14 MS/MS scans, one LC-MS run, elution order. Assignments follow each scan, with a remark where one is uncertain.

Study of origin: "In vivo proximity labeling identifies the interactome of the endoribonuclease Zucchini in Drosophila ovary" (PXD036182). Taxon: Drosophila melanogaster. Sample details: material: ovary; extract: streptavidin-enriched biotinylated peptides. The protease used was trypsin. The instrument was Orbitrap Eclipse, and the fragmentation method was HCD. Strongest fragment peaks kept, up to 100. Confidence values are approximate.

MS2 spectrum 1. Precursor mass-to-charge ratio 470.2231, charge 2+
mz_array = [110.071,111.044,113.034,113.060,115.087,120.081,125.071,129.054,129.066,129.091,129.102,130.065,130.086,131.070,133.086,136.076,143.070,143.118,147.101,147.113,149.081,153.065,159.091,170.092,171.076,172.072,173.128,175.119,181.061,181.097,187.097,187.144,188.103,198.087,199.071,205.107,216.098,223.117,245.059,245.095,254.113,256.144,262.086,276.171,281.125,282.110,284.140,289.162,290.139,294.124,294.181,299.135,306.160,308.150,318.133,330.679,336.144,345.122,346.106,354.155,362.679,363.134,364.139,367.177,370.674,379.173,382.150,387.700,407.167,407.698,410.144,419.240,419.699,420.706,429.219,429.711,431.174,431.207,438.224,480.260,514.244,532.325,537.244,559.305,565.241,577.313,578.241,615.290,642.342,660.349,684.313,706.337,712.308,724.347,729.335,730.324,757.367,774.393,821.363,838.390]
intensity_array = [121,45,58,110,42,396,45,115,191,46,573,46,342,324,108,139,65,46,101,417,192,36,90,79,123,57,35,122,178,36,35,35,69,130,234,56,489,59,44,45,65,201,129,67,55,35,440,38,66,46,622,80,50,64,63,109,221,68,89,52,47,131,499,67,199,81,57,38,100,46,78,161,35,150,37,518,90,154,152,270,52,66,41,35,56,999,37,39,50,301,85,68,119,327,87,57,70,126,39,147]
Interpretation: TNM(ox)PWFK
Reliability: near certain
Intensity explained: 50%; Cleavages seen: 6 of 6; Observed mass: 938.432 Da; Termini: one end was not made by the enzyme
Ion assignments: 147.11 (y1), 294.18 (y2), 480.26 (y3), 577.31 (y4), 289.16 (y4^2), 724.35 (y5), 362.68 (y5^2), 838.39 (y6), 419.70 (y6^2), 216.10 (b2), 363.13 (b3), 129.10 (y1-H2O), 130.09 (y1-NH3), 276.17 (y2-H2O), 559.31 (y4-H2O), 660.35 (y5-CH4SO), 330.68 (y5-CH4SO^2), 774.39 (y6-CH4SO), 821.36 (y6-NH3), 387.70 (y6-CH4SO^2), 198.09 (b2-H2O), 199.07 (b2-NH3), 299.14 (b3-CH4SO), 345.12 (b3-H2O), 346.11 (b3-NH3), 729.34 (b6-CH4SO), 188.10 (a2), 438.22 (p-CH4SO^2), 431.17 (M(ox)PW internal), 431.21 (PWF internal), 578.24 (M(ox)PWF internal), 120.08 (imm. F), 159.09 (imm. W)

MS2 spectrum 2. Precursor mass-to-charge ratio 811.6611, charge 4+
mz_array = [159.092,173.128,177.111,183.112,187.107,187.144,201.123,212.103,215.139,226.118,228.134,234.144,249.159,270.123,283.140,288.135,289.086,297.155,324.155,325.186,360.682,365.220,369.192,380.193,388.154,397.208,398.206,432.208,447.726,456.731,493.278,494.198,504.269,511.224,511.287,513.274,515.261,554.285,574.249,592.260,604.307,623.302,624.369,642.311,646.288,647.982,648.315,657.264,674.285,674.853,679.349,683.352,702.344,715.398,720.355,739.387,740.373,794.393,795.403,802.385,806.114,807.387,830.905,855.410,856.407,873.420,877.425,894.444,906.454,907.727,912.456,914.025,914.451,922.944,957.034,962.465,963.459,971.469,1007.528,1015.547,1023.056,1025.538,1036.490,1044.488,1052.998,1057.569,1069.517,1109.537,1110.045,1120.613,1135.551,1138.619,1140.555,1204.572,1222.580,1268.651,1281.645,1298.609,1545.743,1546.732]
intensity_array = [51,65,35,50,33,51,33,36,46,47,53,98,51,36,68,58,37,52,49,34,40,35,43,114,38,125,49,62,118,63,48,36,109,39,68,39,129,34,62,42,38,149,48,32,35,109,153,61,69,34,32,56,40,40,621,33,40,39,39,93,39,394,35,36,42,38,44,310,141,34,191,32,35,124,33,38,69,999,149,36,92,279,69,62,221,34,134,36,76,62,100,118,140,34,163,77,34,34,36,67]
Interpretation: WTVQPAGATLLYPGQNNYKAYVSPPEYSK with an M+1 precursor
Reliability: near certain
Intensity explained: 67%; Cleavages seen: 19 of 28; Observed mass: 3242.615 Da (M+1 peak)
Ion assignments: 234.14 (y2), 397.21 (y3), 623.30 (y5), 720.36 (y6), 360.68 (y6^2), 807.39 (y7), 906.45 (y8), 1069.52 (y9), 1140.56 (y10), 1268.65 (y11), 1545.74 (y13), 922.94 (y16^2), 971.47 (y17^2), 647.98 (y17^3), 1053.00 (y18^2), 1109.54 (y19^2), 288.14 (b2), 515.26 (b4), 683.35 (b6), 740.37 (b7), 912.46 (b9), 1025.54 (b10), 1138.62 (b11), 962.47 (y17-H2O^2), 1044.49 (y18-NH3^2), 270.12 (b2-H2O), 369.19 (b3-H2O), 1007.53 (b10-H2O), 1120.61 (b11-H2O), 173.13 (TV-CO internal), 183.11 (TV-H2O internal), 187.11 (VS internal), 187.14 (TL-CO internal), 201.12 (TV internal), 215.14 (TL internal), 226.12 (QP internal), 228.13 (VQ internal), 283.14 (PGQ internal), 297.16 (QPA internal), 324.16 (PPE internal), 325.19 (VQP internal), 511.22 (PGQNN internal), 511.29 (PAGATL internal), 574.25 (PPEYS internal), 674.29 (PGQNNY internal), 159.09 (imm. W), 648.32 (y17^3 isotope), 1110.05 (y19^2 isotope)

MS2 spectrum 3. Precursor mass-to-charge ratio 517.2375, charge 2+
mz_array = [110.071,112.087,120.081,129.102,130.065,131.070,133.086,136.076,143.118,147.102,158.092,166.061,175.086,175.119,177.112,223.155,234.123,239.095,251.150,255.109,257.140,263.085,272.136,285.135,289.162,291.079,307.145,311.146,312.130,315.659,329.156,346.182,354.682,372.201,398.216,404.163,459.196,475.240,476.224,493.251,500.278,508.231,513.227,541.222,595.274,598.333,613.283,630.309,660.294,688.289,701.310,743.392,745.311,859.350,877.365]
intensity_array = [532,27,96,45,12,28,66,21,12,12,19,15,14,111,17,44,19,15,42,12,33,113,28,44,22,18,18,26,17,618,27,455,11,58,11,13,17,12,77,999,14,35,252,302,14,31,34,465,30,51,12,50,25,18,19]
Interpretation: C(pyrocam)FLHFGNR
Reliability: likely
Observed mass: 1032.460 Da
Ion assignments: 175.12 (y1), 289.16 (y2), 346.18 (y3), 493.25 (y4), 630.31 (y5), 315.66 (y5^2), 743.39 (y6), 372.20 (y6^2), 291.08 (b2), 404.16 (b3), 541.22 (b4), 688.29 (b5), 745.31 (b6), 859.35 (b7), 158.09 (y1-NH3), 272.14 (y2-NH3), 329.16 (y3-NH3), 475.24 (y4-H2O), 476.22 (y4-NH3), 613.28 (y5-NH3), 307.15 (y5-NH3^2), 263.09 (a2), 513.23 (a4), 660.29 (a5), 508.23 (p-H2O^2), 223.16 (LH-CO internal), 251.15 (LH internal), 257.14 (HF-CO internal), 285.14 (HF internal), 398.22 (FLH internal), 110.07 (imm. H), 112.09 (imm. R-NH3), 120.08 (imm. F)

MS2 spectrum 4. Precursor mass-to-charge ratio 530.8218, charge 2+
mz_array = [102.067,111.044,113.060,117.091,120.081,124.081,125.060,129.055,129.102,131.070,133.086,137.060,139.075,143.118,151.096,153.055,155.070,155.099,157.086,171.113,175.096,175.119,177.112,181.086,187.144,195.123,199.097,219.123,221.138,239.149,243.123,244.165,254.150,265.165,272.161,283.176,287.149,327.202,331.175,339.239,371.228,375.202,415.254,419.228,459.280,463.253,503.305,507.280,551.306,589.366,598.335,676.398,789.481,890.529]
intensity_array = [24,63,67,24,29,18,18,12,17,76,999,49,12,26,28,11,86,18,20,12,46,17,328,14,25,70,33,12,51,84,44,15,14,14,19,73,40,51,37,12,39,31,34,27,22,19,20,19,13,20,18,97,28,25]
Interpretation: GLTISSLLTR
Reliability: likely
Observed mass: 1059.629 Da
Ion assignments: 175.12 (y1), 589.37 (y5), 676.40 (y6), 789.48 (y7), 890.53 (y8), 171.11 (b2), 272.16 (b3), 254.15 (b3-H2O), 143.12 (a2), 244.17 (a3)

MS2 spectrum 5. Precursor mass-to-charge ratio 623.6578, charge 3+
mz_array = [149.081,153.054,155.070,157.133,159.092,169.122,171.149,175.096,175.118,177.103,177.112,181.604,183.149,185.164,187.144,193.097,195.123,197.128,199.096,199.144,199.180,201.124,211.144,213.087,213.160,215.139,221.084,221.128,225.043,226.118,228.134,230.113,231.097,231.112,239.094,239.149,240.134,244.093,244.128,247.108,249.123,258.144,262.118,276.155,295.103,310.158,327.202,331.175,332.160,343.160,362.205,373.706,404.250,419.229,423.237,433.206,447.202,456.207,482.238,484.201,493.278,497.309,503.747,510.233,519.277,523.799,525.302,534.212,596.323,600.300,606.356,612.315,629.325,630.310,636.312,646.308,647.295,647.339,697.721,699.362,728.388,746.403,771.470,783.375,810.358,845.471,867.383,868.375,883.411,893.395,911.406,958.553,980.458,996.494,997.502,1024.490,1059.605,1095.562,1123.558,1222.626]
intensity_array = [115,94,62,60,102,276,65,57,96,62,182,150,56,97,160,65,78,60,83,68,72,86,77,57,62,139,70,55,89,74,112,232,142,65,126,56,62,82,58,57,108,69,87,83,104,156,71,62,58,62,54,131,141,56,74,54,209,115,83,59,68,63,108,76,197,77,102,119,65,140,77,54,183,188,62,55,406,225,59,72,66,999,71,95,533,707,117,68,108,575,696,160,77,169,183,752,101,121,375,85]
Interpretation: C(pyrocam)SRFLYTLVVQDKEK
Reliability: likely
Observed mass: 1867.952 Da
Ion assignments: 276.16 (y2), 404.25 (y3), 519.28 (y4), 647.34 (y5), 746.40 (y6), 373.71 (y6^2), 845.47 (y7), 423.24 (y7^2), 958.55 (y8), 1059.61 (y9), 534.21 (b4), 647.30 (b5), 810.36 (b6), 911.41 (b7), 456.21 (b7^2), 1024.49 (b8), 1123.56 (b9), 1222.63 (b10), 258.14 (y2-H2O), 629.33 (y5-H2O), 630.31 (y5-NH3), 728.39 (y6-H2O), 893.40 (b7-H2O), 447.20 (b7-H2O^2), 503.75 (b8-H2O^2), 883.41 (a7), 996.49 (a8), 1095.56 (a9), 171.15 (VV-CO internal), 185.16 (LV-CO internal), 187.14 (TL-CO internal), 197.13 (TL-H2O internal), 199.14 (VV internal), 213.16 (LV internal), 215.14 (TL internal), 228.13 (VQ internal), 244.09 (QD internal), 244.13 (DK internal), 327.20 (VVQ internal), 343.16 (VQD internal), 997.50 (a8 isotope)

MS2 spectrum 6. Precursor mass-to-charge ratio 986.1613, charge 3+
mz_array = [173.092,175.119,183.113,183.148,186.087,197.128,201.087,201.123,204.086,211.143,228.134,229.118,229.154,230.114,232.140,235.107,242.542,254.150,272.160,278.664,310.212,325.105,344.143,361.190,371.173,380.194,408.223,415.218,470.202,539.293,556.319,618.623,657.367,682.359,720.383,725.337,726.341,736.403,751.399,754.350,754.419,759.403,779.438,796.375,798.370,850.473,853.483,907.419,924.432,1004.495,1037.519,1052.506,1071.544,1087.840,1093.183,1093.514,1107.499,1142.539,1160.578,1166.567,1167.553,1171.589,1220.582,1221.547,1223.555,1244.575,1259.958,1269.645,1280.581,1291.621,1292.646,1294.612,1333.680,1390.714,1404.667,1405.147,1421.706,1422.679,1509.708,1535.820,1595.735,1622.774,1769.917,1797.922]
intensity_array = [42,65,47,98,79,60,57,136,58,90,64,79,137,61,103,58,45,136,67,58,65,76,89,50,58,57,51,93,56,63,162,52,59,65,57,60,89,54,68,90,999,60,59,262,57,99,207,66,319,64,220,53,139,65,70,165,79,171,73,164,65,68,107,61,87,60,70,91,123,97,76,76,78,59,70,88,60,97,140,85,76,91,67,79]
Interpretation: LSVDWVTGNVYVLSGAQEIQAC(cam)SFVGR with an M+1 precursor
Reliability: near certain
Intensity explained: 29%; Cleavages seen: 15 of 26; Observed mass: 2955.462 Da (M+1 peak)
Ion assignments: 175.12 (y1), 232.14 (y2), 725.34 (y6), 796.38 (y7), 924.43 (y8), 1037.52 (y9), 1166.57 (y10), 1294.61 (y11), 1422.68 (y13), 1509.71 (y14), 1622.77 (y15), 1421.71 (y26^2), 201.12 (b2), 415.22 (b4), 1071.54 (b10), 1333.68 (b12), 1404.67 (y13-H2O), 183.11 (b2-H2O), 682.36 (b6-H2O), 726.34 (y6 isotope)

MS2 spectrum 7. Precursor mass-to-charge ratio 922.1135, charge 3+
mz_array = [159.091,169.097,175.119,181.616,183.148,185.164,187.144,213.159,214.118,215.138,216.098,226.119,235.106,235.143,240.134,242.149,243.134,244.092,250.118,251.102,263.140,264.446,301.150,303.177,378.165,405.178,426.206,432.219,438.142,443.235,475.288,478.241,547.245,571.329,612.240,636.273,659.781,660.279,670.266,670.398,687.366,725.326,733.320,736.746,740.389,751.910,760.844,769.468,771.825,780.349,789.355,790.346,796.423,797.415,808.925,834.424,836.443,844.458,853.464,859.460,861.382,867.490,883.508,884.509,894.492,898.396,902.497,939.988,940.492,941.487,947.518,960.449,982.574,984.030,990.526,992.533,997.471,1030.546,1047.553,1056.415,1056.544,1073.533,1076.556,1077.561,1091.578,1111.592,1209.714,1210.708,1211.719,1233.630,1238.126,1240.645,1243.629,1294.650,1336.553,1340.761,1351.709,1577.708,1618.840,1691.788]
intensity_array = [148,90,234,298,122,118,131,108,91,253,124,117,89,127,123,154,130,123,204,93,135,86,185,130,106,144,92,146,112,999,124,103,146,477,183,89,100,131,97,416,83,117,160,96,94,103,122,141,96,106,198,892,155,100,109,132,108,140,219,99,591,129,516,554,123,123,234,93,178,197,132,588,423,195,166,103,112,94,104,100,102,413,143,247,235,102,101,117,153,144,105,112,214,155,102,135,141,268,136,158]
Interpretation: NYC(cam)YSYRESLLAGIIVAGWDEQR with an M+1 precursor
Reliability: near certain
Intensity explained: 30%; Cleavages seen: 15 of 22; Observed mass: 2763.319 Da (M+1 peak)
Ion assignments: 175.12 (y1), 303.18 (y2), 432.22 (y3), 547.25 (y4), 733.32 (y5), 790.35 (y6), 861.38 (y7), 960.45 (y8), 1073.53 (y9), 1243.63 (y11), 438.14 (b3), 612.24 (b9^2), 1336.55 (b10), 725.33 (b11^2), 760.84 (b12^2), 1577.71 (b13), 789.36 (b13^2), 659.78 (b10-H2O^2), 780.35 (b13-H2O^2), 250.12 (a2), 242.15 (LAG internal), 159.09 (imm. W), 660.28 (b10-H2O^2 isotope)

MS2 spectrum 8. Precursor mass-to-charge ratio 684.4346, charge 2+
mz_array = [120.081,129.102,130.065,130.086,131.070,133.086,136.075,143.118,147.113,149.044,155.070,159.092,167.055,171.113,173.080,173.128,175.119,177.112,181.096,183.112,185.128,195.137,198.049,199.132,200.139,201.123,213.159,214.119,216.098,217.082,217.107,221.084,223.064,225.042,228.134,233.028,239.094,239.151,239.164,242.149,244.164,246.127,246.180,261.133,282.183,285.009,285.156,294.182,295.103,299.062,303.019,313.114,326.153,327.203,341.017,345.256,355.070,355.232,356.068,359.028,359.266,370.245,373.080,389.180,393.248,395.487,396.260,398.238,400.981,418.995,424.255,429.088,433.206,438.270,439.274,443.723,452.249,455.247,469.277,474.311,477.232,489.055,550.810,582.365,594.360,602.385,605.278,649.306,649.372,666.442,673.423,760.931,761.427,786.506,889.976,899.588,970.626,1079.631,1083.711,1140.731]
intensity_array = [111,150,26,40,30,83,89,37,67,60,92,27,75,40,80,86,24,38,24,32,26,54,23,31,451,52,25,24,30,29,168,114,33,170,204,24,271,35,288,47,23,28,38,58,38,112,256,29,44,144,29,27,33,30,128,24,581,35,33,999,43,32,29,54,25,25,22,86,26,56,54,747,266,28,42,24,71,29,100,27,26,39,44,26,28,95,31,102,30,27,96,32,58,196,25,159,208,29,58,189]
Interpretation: (cam)-GLGLAIIAGSVLVK
Reliability: likely
Observed mass: 1366.855 Da
Ion assignments: 147.11 (y1), 246.18 (y2), 359.27 (y3), 602.39 (y6), 673.42 (y7), 786.51 (y8), 899.59 (y9), 970.63 (y10), 1083.71 (y11), 1140.73 (y12), 228.13 (b2), 285.16 (b3), 398.24 (b4), 469.28 (b5), 582.37 (b6), 129.10 (y1-H2O), 130.09 (y1-NH3), 200.14 (a2), 370.25 (a4), 216.10 (AGS internal), 242.15 (GLA internal), 355.23 (LGLA internal)

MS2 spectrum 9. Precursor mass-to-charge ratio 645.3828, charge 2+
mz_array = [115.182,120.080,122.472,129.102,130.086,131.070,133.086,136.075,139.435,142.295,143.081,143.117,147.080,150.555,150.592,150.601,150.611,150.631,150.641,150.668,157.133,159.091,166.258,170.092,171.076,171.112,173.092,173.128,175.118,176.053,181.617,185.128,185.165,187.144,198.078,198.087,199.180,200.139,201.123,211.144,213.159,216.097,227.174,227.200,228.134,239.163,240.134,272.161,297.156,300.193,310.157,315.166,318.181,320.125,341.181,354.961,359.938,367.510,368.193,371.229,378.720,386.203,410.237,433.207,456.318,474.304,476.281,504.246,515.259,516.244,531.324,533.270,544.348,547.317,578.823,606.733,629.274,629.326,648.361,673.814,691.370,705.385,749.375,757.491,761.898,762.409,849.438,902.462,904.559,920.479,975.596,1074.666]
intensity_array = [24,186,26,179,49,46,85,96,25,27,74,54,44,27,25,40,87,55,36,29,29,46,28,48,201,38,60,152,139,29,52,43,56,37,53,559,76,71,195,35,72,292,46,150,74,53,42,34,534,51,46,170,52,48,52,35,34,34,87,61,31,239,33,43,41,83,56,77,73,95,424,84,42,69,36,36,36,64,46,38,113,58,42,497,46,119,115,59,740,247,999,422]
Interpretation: (cam)-GTVAFIIGSLVR
Reliability: long shot
Observed mass: 1288.751 Da
Ion assignments: 175.12 (y1), 474.30 (y4), 531.32 (y5), 757.49 (y7), 904.56 (y8), 975.60 (y9), 1074.67 (y10), 216.10 (b2), 315.17 (b3), 386.20 (b4), 533.27 (b5), 198.09 (b2-H2O), 297.16 (b3-H2O), 368.19 (b4-H2O), 515.26 (b5-H2O), 143.12 (VA-CO internal), 171.11 (VA internal), 173.13 (TV-CO internal), 185.17 (LV-CO internal), 199.18 (II-CO internal), 201.12 (TV internal), 213.16 (LV internal), 227.17 (II internal), 272.16 (TVA internal), 300.19 (SLV internal), 318.18 (VAF internal), 371.23 (IIGS internal), 120.08 (imm. F)

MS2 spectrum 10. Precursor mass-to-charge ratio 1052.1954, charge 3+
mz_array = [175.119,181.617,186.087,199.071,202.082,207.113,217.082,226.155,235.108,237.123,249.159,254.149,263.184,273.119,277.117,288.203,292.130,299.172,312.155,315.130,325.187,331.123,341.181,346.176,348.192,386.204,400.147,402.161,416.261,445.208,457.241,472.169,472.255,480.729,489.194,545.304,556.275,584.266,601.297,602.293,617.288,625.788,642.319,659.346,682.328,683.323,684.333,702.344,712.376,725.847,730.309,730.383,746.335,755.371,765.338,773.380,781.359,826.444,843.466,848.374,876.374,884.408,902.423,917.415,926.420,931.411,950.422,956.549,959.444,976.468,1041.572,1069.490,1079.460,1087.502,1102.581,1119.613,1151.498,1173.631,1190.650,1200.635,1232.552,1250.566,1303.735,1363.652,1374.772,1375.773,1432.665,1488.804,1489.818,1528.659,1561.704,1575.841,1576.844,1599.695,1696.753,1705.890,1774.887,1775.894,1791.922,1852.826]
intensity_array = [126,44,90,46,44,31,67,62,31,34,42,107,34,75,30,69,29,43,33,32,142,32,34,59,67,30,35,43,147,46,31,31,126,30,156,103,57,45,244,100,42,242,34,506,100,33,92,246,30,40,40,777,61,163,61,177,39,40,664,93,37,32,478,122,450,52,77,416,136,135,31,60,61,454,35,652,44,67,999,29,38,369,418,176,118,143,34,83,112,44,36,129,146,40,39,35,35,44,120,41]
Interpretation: (cam)-VPAFETAEGQYLSESNAIAYLLANEQLR
Reliability: likely
Observed mass: 3153.564 Da
Ion assignments: 175.12 (y1), 288.20 (y2), 416.26 (y3), 545.30 (y4), 659.35 (y5), 730.38 (y6), 843.47 (y7), 956.55 (y8), 1119.61 (y9), 1190.65 (y10), 1303.74 (y11), 1374.77 (y12), 1488.80 (y13), 1575.84 (y14), 1791.92 (y16), 254.15 (b2), 325.19 (b3), 472.26 (b4), 601.30 (b5), 702.34 (b6), 773.38 (b7), 902.42 (b8), 959.44 (b9), 1087.50 (b10), 1250.57 (b11), 1363.65 (b12), 642.32 (y5-NH3), 712.38 (y6-H2O), 826.44 (y7-NH3), 1102.58 (y9-NH3), 1173.63 (y10-NH3), 1774.89 (y16-NH3), 684.33 (b6-H2O), 755.37 (b7-H2O), 884.41 (b8-H2O), 1069.49 (b10-H2O), 1232.55 (b11-H2O), 1432.67 (b13-H2O), 1561.70 (b14-H2O), 226.16 (a2), 186.09 (GQ internal), 199.07 (SE-H2O internal), 202.08 (SN internal), 207.11 (AY-CO internal), 217.08 (SE internal), 235.11 (AY internal), 273.12 (SNA internal), 277.12 (FE internal), 292.13 (QY internal), 299.17 (NAI internal), 315.13 (EGQ internal), 331.12 (ESN internal), 348.19 (IAY internal), 386.20 (SNAI internal), 402.16 (ESNA internal), 445.21 (PAFE internal), 617.29 (PAFETA internal), 1375.77 (y12 isotope), 1489.82 (y13 isotope), 1576.84 (y14 isotope), 1775.89 (y16-NH3 isotope)

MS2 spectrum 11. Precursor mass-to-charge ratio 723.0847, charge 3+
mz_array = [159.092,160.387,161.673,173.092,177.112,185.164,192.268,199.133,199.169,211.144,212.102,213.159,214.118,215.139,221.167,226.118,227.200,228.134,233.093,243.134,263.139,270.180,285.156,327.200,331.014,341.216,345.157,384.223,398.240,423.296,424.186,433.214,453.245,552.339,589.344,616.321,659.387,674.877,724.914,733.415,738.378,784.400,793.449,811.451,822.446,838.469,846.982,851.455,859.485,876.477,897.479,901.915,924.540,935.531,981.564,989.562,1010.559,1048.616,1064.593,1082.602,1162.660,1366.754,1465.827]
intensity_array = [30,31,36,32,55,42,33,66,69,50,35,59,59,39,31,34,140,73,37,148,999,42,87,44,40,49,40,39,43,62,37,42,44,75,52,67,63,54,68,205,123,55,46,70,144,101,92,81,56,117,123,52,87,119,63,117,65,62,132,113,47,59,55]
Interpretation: IPLVETGTLGTLGNVQVIVPF
Reliability: near certain
Intensity explained: 39%; Cleavages seen: 10 of 20; Observed mass: 2166.232 Da; Termini: one end was not made by the enzyme
Ion assignments: 263.14 (y2), 211.14 (b2), 423.30 (b4), 552.34 (b5), 811.45 (b8), 924.54 (b9), 981.56 (b10), 1082.60 (b11), 1366.75 (b14), 1465.83 (b15), 793.45 (b8-H2O), 1064.59 (b11-H2O), 285.16 (LGN internal), 327.20 (VQV internal), 341.22 (QVI internal), 384.22 (LGNV internal)

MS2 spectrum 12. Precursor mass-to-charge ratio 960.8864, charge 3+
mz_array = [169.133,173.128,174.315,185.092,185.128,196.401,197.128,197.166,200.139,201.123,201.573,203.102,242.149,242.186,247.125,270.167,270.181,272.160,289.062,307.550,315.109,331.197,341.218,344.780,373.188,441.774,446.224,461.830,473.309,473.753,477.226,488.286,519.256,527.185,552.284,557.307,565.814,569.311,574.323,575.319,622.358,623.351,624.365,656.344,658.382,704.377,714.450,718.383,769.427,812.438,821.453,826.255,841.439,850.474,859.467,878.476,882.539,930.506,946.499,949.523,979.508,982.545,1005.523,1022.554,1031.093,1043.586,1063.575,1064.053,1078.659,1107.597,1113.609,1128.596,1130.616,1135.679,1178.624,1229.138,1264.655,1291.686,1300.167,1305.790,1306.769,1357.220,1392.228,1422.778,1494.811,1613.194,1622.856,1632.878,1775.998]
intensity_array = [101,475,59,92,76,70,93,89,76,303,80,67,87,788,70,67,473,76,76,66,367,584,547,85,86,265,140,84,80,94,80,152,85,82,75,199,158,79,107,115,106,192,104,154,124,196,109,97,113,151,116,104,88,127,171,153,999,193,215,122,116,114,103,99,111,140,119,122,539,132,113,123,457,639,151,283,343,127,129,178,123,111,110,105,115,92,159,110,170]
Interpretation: (cam)-LVAFSFVGVKPEIMGIGPVPAIQNVLK
Reliability: likely
Observed mass: 2879.637 Da
Ion assignments: 473.31 (y4), 714.45 (y6), 882.54 (y8), 441.77 (y8^2), 1078.66 (y10), 1135.68 (y11), 1305.79 (y13), 1776.00 (y17), 270.18 (b2), 341.22 (b3), 488.29 (b4), 575.32 (b5), 821.45 (b7), 878.48 (b8), 1632.88 (b15), 557.31 (b5-H2O), 704.38 (b6-H2O), 242.19 (a2), 623.35 (PAIQNV internal)

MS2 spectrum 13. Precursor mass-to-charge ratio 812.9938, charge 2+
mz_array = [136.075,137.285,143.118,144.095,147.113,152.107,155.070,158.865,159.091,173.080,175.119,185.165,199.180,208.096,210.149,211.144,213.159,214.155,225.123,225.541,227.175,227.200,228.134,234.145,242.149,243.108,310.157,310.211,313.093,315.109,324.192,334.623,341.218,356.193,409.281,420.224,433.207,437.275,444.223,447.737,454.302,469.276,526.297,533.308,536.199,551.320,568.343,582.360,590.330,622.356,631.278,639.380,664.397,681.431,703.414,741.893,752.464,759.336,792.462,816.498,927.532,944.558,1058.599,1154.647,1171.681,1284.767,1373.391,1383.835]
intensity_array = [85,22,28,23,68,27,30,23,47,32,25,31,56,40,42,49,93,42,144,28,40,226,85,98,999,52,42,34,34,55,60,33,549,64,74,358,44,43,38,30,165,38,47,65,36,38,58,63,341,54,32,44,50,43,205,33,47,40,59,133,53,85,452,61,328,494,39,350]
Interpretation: LQVLLNQLLGIWSK
Reliability: near certain
Intensity explained: 79%; Cleavages seen: 12 of 13; Observed mass: 1623.973 Da; Termini: one end was not made by the enzyme
Ion assignments: 147.11 (y1), 234.15 (y2), 420.22 (y3), 533.31 (y4), 590.33 (y5), 703.41 (y6), 816.50 (y7), 944.56 (y8), 1058.60 (y9), 1171.68 (y10), 1284.77 (y11), 1383.84 (y12), 242.15 (b2), 341.22 (b3), 454.30 (b4), 681.43 (b6), 927.53 (y8-NH3), 1154.65 (y10-NH3), 225.12 (b2-NH3), 324.19 (b3-NH3), 437.28 (b4-NH3), 664.40 (b6-NH3), 792.46 (b7-NH3), 214.16 (a2), 185.17 (VL-CO internal), 199.18 (LL-CO internal), 213.16 (VL internal), 227.18 (LL internal), 228.13 (QV internal), 243.11 (NQ internal), 356.19 (LNQ internal), 444.22 (GIWS internal), 469.28 (LLNQ internal), 159.09 (imm. W)

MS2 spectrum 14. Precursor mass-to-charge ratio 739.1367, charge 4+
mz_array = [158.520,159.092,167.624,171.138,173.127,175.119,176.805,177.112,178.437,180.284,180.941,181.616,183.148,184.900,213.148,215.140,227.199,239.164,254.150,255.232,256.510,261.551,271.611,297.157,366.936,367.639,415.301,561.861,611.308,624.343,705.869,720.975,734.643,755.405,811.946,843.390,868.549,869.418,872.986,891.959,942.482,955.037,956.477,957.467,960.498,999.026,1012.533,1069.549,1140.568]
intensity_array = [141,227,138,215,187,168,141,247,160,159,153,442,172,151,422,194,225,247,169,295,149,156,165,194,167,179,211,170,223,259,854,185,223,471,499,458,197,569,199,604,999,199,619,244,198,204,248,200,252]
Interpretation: NNREIDTLLTC(cam)LVYSITDRTISGAAR with an M+1 precursor
Reliability: very likely
Intensity explained: 41%; Cleavages seen: 9 of 25; Observed mass: 2952.518 Da (M+1 peak)
Ion assignments: 175.12 (y1), 624.34 (y12^2), 705.87 (y13^2), 755.41 (y14^2), 811.95 (y15^2), 891.96 (y16^2), 942.48 (y17^2), 999.03 (y18^2), 843.39 (b7), 956.48 (b8), 1069.55 (b9), 215.14 (TL internal)